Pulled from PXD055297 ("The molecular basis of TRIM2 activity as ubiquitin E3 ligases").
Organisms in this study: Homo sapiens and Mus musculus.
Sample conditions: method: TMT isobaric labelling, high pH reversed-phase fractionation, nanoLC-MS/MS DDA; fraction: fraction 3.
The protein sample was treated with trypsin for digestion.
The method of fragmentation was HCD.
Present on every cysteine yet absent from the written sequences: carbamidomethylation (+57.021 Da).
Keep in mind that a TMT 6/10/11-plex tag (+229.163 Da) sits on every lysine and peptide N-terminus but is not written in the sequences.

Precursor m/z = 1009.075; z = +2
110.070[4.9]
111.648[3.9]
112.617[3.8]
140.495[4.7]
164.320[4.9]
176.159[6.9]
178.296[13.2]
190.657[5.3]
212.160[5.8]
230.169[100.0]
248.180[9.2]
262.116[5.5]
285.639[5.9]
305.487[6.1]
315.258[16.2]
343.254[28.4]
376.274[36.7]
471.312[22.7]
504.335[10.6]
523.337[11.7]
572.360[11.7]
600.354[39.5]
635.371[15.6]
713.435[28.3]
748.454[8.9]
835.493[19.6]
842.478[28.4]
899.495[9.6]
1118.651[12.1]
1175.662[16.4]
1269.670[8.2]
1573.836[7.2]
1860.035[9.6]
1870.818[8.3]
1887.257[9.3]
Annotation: 376.274 y1, 504.335 y2, 635.371 y3, 748.454 y4, 835.493 y5, 1118.651 y8, 1175.662 y9, 343.254 b1, 471.312 b2, 600.354 b3, 713.435 b4, 842.478 b5, 899.495 b6, 1269.670 b10, 315.258 a1, 572.360 a3, 230.169 cleaved tag
Top hit: LQELEGPSVSIMQK
Confidence: 0.99
PTMs: only the fixed ones
Matched intensity: 77%
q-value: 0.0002
Protein: Collagen alpha-1(XIV) chain (Col14a1, Q80X19)
Position in protein: 992-1005
Precursor neutral mass: 2016.135 Da
Order not fixed by the main ion series: P7-V9